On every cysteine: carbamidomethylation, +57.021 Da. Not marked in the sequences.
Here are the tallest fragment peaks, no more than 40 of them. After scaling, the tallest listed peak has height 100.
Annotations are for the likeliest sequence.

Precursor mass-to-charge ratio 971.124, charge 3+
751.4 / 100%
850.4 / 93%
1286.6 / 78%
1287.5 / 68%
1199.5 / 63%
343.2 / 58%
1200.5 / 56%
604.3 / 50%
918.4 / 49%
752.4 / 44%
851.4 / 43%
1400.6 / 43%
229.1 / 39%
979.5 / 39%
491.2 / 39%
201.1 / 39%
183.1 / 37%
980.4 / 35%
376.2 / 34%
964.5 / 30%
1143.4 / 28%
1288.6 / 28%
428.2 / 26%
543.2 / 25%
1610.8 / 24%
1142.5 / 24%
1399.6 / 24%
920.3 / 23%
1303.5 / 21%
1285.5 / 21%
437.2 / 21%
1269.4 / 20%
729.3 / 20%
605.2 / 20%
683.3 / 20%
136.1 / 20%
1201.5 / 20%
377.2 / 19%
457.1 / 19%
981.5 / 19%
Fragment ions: {"y6": 751.4, "y7": 850.4, "y11": 1286.6, "y11 isotope": 1287.5, "y10": 1199.5, "b3": 343.2, "y10 isotope": 1200.5, "y5": 604.3, "y6 isotope": 752.4, "y7 isotope": 851.4, "b2": 229.1, "y8": 979.5, "y4": 491.2, "a2": 201.1, "y3": 376.2, "a4": 428.2, "a5": 543.2, "y9": 1142.5, "b13 or y12": 1399.6, "b12-NH3 or y23^2": 1285.5, "b7": 729.3, "y5 isotope": 605.2, "imm. Y": 136.1}
ID: DLNIN[Deamidated]GTQDSNEPIISGYEVFLDSNR (prob. 35%) or anything else (prob. 65%)

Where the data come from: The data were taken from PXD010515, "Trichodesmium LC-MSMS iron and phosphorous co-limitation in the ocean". The sample was prepared from Trichodesmium erythraeum IMS101. The proteins were cleaved with trypsin. The data come from Orbitrap Fusion. MS2 resolution: low (0.5 m/z tolerance).